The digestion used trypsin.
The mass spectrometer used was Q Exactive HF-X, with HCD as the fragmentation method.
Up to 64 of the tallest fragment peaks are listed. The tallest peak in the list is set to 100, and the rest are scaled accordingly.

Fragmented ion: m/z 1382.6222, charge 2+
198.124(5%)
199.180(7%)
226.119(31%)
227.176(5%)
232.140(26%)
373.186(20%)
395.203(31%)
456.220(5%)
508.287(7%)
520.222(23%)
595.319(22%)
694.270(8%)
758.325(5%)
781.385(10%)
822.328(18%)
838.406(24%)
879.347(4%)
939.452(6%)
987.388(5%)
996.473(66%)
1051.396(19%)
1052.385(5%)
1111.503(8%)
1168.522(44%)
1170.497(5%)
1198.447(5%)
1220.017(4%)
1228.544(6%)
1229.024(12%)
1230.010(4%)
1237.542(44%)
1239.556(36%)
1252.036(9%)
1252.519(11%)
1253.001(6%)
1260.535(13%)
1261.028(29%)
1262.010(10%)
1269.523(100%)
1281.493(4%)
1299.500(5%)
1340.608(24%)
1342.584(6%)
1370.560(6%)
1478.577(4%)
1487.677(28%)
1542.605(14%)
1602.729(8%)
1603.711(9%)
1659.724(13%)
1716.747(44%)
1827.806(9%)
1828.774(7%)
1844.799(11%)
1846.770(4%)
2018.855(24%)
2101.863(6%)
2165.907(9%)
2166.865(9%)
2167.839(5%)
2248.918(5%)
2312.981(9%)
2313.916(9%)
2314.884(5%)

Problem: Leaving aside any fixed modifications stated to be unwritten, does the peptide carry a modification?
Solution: Yes. Mods: oxidation on M6 and propionamide on C7.

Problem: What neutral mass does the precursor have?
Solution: M = (m/z − 1.00728) × 2 = 2763.230 Da.

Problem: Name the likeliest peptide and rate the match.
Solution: IIPQFM(ox)C(pam)QGGDFTAGDGTGGESIYGR
Estimated probability: 0.90

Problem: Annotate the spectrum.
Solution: 198.124 is int. PQ-CO, 199.180 is a2, 226.119 is int. PQ, 227.176 is b2, 232.140 is y2, 373.186 is int. PQF, 395.203 is y3, 508.287 is y4, 520.222 is int. PQFM(ox), 595.319 is y5, 694.270 is int. PQFM(ox)C(pam), 781.385 is y7, 822.328 is int. PQFM(ox)C(pam)Q, 838.406 is y8, 939.452 is y9, 996.473 is y10, 1111.503 is y11, 1168.522 is y12, 1239.556 is y13, 1260.535 is b11-NH3, 1261.028 is y24-NH3 2+, 1340.608 is y14, 1487.677 is y15, 1659.724 is y17, 1716.747 is y18, 1844.799 is y19, 2018.855 is y20